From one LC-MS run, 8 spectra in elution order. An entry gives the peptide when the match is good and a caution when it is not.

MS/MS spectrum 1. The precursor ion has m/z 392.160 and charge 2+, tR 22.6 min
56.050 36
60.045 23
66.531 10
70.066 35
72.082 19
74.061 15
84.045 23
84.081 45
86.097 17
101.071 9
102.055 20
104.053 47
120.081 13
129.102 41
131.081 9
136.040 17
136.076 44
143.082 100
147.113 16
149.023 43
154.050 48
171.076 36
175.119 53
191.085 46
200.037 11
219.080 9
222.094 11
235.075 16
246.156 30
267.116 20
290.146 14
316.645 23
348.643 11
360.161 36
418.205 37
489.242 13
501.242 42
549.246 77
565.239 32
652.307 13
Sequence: M(ox)SMGADR, fairly confident; or MSM(ox)GADR, doubtful
These differ only in where the modification sits.
Elemental formula: C28H50N10O12S2 | Theoretical neutral mass: 782.3051 Da
Peak labels (top candidate): y5+ = 549.246, y1+ = 175.119, imm. M = 104.053, y4+ = 418.205, precursor-CH4SO++ = 360.161, b2-CH4SO+ = 171.076, imm. S = 60.045, b2+ = 235.075, y2+ = 290.146

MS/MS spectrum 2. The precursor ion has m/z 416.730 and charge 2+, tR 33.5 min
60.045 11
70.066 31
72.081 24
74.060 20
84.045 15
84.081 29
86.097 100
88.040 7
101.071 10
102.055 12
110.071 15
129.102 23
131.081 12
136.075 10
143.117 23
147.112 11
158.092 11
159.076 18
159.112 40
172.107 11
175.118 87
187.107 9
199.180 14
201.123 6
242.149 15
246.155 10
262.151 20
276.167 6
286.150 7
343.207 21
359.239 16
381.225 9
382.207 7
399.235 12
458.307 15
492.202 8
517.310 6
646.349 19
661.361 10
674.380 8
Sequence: TGSEVIGR(me), tentative
Peak labels: imm. L/I = 86.097, imm. V = 72.081, a1+ = 74.060, b2+ = 159.076, y3+ = 359.239, y4+ = 458.307, imm. E-H2O = 84.045, a2+ = 131.081, imm. E = 102.055, y1-NH3+ = 172.107, imm. S = 60.045, y2+ = 246.155, y6+ = 674.380

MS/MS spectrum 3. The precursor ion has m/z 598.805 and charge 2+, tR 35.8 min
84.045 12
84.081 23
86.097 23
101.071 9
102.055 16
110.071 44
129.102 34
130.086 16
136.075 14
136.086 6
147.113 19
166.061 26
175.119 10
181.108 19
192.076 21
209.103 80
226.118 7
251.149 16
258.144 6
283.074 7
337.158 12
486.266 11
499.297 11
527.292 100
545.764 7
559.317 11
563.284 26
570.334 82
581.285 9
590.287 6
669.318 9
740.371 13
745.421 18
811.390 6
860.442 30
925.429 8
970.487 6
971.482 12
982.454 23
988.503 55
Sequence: AHQDSVSLRPS, confident
Elemental formula: C49H81N17O18 | Theoretical neutral mass: 1195.5945 Da
Peak labels: b2+ = 209.103, y9+ = 988.503, imm. H = 110.071, y8+ = 860.442, y10++ = 563.284, imm. L/I = 86.097, a2+ = 181.108, y7+ = 745.421, imm. Q-NH3 = 84.045, y9-NH3+ = 971.482, b3+ = 337.158, y5+ = 559.317, imm. Q = 101.071, precursor-NH3++ = 590.287, y9-H2O+ = 970.487

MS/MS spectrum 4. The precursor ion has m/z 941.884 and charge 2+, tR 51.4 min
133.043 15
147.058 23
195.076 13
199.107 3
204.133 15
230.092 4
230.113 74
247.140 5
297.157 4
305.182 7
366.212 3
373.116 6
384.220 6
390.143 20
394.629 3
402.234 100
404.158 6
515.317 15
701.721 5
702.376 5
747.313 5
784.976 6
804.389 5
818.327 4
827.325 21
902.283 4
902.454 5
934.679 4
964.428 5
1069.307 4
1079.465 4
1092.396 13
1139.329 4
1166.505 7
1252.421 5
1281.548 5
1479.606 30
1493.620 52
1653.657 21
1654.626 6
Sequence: TQC(cam)PDDSTC(pam)C(cam)ELPTGK, leaning
Peak labels: y4+ = 402.234, b2+ = 230.113, y13+ = 1493.620, y14++ = 827.325, y14+ = 1653.657, b3+ = 390.143, y5+ = 515.317, imm. C(cam) = 133.043, y2+ = 204.133, y3+ = 305.182, y10+ = 1166.505, b3-NH3+ = 373.116, y4-H2O+ = 384.220, y7+ = 804.389, y13++ = 747.313, y11+ = 1281.548, y14-H2O++ = 818.327, int(PT) = 199.107

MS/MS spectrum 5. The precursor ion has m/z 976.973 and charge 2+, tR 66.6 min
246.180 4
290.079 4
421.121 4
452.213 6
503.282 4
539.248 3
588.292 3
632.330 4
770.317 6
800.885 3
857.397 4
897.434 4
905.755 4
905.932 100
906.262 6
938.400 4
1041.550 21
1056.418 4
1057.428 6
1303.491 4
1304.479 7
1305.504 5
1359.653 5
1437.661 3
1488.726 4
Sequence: AAPPQESGC(pam)PAQLEEQVK, tentative
Peak labels: y16++ = 905.932, y9+ = 1041.550, int(PPQE) = 452.213, y12+ = 1359.653, y15++ = 857.397, y2+ = 246.180, y16-NH3++ = 897.434, y5+ = 632.330, y4+ = 503.282, int(PPQES) = 539.248

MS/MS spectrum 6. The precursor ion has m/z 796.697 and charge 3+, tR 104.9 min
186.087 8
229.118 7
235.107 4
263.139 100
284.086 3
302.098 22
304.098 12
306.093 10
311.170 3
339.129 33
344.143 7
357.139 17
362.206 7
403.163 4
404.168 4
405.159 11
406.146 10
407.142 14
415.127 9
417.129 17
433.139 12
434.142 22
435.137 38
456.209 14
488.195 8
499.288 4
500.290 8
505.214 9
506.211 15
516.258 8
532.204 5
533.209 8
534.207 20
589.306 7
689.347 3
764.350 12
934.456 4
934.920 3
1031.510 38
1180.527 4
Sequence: DFSDEDQSVAYVPGISTEGNTR with an M+1 precursor, tentative
Peak labels: y10+ = 1031.510, y7+ = 764.350, y10++ = 516.258, y9+ = 934.456, a2+ = 235.107

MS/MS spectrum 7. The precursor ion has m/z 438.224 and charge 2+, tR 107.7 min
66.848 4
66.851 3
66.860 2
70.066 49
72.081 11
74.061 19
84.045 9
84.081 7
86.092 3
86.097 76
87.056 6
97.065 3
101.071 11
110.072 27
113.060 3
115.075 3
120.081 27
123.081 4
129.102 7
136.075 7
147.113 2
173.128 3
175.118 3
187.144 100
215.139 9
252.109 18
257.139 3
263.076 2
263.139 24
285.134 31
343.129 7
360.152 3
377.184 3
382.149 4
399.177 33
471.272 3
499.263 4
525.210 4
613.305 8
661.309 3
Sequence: not identified

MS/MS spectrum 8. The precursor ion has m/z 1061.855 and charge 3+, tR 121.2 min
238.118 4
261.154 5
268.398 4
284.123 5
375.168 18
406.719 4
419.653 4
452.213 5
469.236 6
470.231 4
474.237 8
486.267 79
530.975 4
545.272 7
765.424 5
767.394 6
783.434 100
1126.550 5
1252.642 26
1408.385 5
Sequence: C(pam)SLVAPVSLSGPSDGSAASSSPDASVPSLPGANK, tentative
Peak labels: y8+ = 783.434, y5+ = 486.267, y13+ = 1252.642, b3+ = 375.168, b4+ = 474.237, b5+ = 545.272, y5-NH3+ = 469.236, y8-H2O+ = 765.424, int(PDA) = 284.123, y2+ = 261.154

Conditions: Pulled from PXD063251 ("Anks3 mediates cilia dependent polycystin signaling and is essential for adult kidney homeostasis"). Sample: Mus musculus. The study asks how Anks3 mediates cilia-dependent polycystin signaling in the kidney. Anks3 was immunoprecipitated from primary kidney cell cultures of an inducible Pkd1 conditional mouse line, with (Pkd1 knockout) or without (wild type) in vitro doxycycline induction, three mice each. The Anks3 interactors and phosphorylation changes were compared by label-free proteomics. Conditions of this sample: strain: Pkd1 flox/flox; Pax8rtTA; TetOCre; material: primary kidney cell culture; extract: anti-Anks3 immunoprecipitate, 75 kDa gel band. Digestion enzyme: trypsin. Instrument = Q Exactive Plus.